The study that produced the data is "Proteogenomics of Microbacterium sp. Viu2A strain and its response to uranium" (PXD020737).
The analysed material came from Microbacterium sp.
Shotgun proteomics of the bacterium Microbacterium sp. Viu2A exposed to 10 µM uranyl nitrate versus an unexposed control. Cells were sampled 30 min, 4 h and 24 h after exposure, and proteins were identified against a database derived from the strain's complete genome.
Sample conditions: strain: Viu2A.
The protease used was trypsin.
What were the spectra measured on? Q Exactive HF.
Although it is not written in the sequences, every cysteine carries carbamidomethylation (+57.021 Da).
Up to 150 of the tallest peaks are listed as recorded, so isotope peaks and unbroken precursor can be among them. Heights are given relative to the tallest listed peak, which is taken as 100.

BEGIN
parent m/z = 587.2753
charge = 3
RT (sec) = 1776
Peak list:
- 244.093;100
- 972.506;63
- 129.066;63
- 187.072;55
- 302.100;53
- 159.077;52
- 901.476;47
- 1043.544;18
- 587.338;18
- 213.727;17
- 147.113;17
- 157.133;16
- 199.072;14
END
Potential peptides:
* GADADADTAASAHLASSTK [90%]
Modifications: none | Calculated monoisotopic mass: 1758.8020 Da | Error: +1.2 ppm | Bond coverage: 6 of 18 | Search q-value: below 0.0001 | Precursor neutral mass: 1758.804 Da | Residues the ladder does not order: G1-A2, A4-T8, S11-T18
Peak labels: b2 (129.07), y1 (147.11), int. AS (159.08), int. AD (187.07), b3 (244.09), int. DAD (302.10), y9 (901.48), y10 (972.51), y11 (1043.54)